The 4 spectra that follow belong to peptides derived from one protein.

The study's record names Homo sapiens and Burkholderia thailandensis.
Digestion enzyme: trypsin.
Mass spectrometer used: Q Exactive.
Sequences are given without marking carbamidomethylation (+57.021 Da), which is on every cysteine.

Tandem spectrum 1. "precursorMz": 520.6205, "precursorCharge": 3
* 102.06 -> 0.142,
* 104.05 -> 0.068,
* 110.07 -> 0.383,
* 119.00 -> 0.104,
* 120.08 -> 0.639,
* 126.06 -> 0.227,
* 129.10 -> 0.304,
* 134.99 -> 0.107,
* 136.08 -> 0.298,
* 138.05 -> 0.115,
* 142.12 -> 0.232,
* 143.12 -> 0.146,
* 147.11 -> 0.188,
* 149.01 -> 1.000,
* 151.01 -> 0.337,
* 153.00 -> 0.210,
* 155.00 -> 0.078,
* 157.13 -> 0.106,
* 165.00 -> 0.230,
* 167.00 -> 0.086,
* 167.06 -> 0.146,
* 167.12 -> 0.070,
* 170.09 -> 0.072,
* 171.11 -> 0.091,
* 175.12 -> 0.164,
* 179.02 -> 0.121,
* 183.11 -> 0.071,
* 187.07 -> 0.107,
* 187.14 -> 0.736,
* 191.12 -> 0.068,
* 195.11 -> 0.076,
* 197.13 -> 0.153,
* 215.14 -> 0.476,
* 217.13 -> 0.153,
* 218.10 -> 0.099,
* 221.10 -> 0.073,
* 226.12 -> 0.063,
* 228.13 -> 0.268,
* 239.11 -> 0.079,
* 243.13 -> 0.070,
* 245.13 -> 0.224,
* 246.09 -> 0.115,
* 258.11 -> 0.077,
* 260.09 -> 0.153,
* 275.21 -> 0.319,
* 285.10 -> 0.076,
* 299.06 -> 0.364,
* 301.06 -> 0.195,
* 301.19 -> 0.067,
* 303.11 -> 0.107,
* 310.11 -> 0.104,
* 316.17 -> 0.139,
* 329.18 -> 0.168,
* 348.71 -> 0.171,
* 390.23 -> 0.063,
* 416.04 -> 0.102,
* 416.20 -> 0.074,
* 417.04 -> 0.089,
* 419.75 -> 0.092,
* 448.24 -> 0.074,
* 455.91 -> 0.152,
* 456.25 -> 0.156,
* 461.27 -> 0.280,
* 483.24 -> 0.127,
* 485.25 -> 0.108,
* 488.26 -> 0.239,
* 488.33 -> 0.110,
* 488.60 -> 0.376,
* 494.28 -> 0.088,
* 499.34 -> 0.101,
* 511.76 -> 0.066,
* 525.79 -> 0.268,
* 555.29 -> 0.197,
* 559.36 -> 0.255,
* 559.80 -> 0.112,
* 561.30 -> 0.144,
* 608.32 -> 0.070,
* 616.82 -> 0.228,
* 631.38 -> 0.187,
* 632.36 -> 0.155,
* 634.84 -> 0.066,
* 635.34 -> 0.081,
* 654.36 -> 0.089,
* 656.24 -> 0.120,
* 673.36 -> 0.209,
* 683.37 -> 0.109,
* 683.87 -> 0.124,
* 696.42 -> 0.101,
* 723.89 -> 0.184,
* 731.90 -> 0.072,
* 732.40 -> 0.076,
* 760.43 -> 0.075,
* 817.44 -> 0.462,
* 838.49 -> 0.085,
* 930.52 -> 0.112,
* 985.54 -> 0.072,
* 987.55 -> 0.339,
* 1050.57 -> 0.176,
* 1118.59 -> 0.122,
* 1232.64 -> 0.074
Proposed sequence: ITLNMGLGEAVADKK
P(correct): 0.99
Interpreted peaks: 187.14 [a2]; 215.14 [b2]; 817.44 [y8]; 987.55 [y10]; 275.21 [y2]; 129.10 [y1-H2O]; 461.27 [y4]; 228.13 [int(GLG)]; 616.82 [y12 2+]; 673.36 [y13 2+]; 555.29 [b5-H2O]; 147.11 [y1]; 631.38 [y6]; 723.89 [y14 2+]; 329.18 [int(TLN)]; 197.13 [b2-H2O]; 102.06 [imm(E)]; 1118.59 [y11]; 559.80 [y11 2+]; 930.52 [y9]; 303.11 [int(NMG)]; 494.28 [y10 2+]; 258.11 [int(GEA)]; 760.43 [y7]; 416.20 [int(LNMG)]; 1232.64 [y12]; 104.05 [imm(M)]; 390.23 [y3]

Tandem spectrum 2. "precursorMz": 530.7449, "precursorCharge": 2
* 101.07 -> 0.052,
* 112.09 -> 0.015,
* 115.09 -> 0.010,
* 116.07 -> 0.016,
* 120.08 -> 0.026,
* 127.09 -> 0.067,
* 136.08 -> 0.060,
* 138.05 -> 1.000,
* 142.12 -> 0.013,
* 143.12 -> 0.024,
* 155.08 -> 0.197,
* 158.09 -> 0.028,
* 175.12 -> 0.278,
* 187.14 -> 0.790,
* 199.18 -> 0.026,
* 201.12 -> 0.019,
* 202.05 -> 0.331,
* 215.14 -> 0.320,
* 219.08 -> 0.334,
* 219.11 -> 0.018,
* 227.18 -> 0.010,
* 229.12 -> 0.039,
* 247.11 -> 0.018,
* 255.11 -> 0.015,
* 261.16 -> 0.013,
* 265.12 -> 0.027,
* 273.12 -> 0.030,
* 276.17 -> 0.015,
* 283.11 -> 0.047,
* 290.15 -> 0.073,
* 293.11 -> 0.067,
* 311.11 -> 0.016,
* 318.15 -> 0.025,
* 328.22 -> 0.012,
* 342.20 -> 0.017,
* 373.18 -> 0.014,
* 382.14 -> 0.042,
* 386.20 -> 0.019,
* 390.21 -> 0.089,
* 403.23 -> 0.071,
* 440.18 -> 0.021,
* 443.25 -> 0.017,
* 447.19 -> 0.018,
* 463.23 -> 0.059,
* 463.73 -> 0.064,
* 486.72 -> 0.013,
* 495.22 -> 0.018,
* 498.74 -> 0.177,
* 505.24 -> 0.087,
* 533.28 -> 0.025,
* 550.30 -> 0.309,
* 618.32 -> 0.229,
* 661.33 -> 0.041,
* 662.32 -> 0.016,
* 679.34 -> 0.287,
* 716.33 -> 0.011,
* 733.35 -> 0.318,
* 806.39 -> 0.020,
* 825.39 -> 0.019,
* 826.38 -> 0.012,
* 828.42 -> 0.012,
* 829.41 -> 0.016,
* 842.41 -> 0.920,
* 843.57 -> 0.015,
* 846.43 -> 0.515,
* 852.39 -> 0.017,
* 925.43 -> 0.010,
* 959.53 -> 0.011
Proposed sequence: AM[Oxidation]YEFLDR
P(correct): 0.99
Interpreted peaks: 842.41 [y6]; 219.08 [b2]; 550.30 [y4]; 679.34 [y5]; 175.12 [y1]; 155.08 [b2-CH4SO]; 498.74 [prec-CH4SO 2+]; 290.15 [y2]; 403.23 [y3]; 463.73 [y7-CH4SO 2+ 13C]; 136.08 [imm(Y)]; 463.23 [y7-CH4SO 2+]; 382.14 [b3]; 661.33 [y5-H2O]; 273.12 [y2-NH3]; 158.09 [y1-NH3]; 120.08 [imm(F)]; 318.15 [b3-CH4SO]; 533.28 [y4-NH3]; 440.18 [int(YEF)]; 386.20 [y3-NH3]; 495.22 [y7 2+]; 447.19 [b4-CH4SO]; 112.09 [imm(R-NH3)]; 486.72 [y7-NH3 2+]

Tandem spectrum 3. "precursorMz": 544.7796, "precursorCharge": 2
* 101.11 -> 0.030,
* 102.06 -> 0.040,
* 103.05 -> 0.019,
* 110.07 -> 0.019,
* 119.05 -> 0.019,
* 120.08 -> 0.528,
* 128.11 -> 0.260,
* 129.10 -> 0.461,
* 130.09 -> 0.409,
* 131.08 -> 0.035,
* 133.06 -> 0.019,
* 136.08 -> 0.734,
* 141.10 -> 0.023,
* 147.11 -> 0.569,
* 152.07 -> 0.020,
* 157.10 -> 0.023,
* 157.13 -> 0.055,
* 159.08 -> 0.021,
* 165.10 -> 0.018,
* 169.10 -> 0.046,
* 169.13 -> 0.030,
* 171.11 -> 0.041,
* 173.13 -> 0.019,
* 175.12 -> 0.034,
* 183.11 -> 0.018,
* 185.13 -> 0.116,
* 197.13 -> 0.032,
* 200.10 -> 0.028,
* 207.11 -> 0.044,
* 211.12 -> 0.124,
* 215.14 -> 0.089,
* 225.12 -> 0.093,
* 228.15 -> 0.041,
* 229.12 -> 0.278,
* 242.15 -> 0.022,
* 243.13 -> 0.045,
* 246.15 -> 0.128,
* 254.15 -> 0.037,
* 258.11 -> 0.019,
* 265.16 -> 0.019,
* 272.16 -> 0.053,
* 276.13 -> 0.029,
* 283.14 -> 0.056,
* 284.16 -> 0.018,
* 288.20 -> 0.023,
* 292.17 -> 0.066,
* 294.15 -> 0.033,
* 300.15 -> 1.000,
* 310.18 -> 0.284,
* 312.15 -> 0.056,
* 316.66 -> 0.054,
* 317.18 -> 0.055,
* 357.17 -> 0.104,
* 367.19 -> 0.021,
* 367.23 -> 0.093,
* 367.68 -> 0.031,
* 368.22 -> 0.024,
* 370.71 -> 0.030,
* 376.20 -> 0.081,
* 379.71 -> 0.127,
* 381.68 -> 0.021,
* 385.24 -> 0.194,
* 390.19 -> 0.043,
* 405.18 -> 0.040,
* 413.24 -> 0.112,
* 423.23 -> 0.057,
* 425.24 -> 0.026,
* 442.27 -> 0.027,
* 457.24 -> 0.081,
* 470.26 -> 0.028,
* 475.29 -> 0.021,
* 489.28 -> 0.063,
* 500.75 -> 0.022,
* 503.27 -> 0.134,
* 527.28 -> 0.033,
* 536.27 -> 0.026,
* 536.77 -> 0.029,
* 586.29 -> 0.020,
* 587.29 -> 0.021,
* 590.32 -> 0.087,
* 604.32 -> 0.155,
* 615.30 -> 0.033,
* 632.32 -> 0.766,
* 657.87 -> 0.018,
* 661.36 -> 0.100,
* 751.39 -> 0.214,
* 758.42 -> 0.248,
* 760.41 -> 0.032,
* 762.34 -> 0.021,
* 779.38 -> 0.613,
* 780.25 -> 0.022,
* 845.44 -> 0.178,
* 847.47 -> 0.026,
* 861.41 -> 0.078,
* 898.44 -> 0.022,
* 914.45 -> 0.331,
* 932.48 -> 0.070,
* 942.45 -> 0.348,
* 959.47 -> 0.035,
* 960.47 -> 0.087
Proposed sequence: ARFQEFYK
P(correct): 0.98
Interpreted peaks: 632.32 [b5]; 136.08 [imm(Y)]; 779.38 [b6]; 147.11 [y1]; 120.08 [imm(F)]; 129.10 [y1-H2O]; 130.09 [y1-NH3]; 942.45 [b7]; 914.45 [a7]; 310.18 [y2]; 751.39 [a6]; 604.32 [a5]; 503.27 [b4]; 211.12 [b2-NH3]; 457.24 [y3]; 861.41 [y6]; 292.17 [y2-H2O]; 316.66 [b5 2+]; 243.13 [b4-H2O 2+]; 390.19 [b6 2+]; 228.15 [b2]; 405.18 [int(FQE)]; 102.06 [imm(E)]; 615.30 [b5-NH3]; 101.11 [imm(K)]; 276.13 [int(FQ)]; 536.77 [prec-NH3 2+ 13C]; 536.27 [prec-NH3 2+]; 500.75 [y7-NH3 2+]; 762.34 [b6-NH3]; 381.68 [b6-NH3 2+]; 586.29 [y4]; 258.11 [int(QE)]

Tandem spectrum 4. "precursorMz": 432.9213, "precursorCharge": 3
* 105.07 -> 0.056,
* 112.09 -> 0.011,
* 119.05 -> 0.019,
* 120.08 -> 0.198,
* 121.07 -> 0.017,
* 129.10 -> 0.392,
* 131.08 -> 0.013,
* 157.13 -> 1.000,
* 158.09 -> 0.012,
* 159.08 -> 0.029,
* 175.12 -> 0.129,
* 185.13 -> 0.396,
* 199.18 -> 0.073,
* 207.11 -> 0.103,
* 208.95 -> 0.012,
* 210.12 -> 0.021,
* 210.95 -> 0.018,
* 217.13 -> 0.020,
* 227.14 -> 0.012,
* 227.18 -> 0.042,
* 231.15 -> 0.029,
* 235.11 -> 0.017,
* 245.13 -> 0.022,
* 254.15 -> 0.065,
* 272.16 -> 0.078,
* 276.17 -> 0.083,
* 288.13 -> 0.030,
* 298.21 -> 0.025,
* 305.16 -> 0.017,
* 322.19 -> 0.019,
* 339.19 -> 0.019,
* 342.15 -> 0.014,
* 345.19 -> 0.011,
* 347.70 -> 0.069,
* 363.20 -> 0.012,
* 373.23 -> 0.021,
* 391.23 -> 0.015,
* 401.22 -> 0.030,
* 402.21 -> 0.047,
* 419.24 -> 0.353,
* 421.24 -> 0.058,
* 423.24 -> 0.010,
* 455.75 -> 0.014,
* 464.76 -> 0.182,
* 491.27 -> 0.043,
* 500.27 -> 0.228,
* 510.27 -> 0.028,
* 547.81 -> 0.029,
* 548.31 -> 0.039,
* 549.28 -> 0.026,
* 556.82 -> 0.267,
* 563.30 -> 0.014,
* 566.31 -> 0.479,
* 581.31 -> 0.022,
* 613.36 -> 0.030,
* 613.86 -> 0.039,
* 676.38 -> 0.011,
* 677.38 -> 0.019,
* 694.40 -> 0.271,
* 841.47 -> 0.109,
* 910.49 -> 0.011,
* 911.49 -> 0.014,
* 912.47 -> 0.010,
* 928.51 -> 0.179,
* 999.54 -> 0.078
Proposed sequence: ALLASFKFPFR
P(correct): 0.99
Interpreted peaks: 157.13 [a2]; 566.31 [y4]; 185.13 [b2]; 419.24 [y3]; 694.40 [y5]; 556.82 [y9 2+]; 500.27 [y8 2+]; 120.08 [imm(F)]; 464.76 [y7 2+]; 928.51 [y7]; 175.12 [y1]; 841.47 [y6]; 207.11 [int(SF-CO)]; 276.17 [int(FK)]; 272.16 [int(LAS)]; 999.54 [y8]; 199.18 [int(LL-CO)]; 347.70 [y5 2+]; 254.15 [int(LAS-H2O)]; 421.24 [y6 2+]; 402.21 [y3-NH3]; 491.27 [y8-H2O 2+]; 227.18 [int(LL)]; 613.86 [y10 2+ 13C]; 548.31 [y9-H2O 2+ 13C]; 613.36 [y10 2+]; 547.81 [y9-H2O 2+]; 159.08 [int(AS)]; 510.27 [int(SFKF)]; 549.28 [y4-NH3]; 298.21 [b3]; 245.13 [int(FP)]; 373.23 [int(KFP)]; 210.12 [y3 2+]; 217.13 [int(FP-CO)]; 322.19 [y2]; 677.38 [y5-NH3]; 339.19 [y5-NH3 2+]; 235.11 [int(SF)]; 305.16 [y2-NH3]; 455.75 [y7-H2O 2+]; 131.08 [int(AS-CO)]; 363.20 [int(SFK)]; 158.09 [y1-NH3]; 910.49 [y7-H2O]; 112.09 [imm(R-NH3)]; 345.19 [int(SFK-H2O)]; 423.24 [int(FKF)]

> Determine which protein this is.
Large ribosomal subunit protein uL5 (rplE, Q2SU39, Burkholderia thailandensis).

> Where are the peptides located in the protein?
ARFQEFYK (2-9), ITLNMGLGEAVADKK (34-48), AMYEFLDR (95-102), ALLASFKFPFR (168-178).

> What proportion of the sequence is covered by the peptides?
42/179 residues (23%).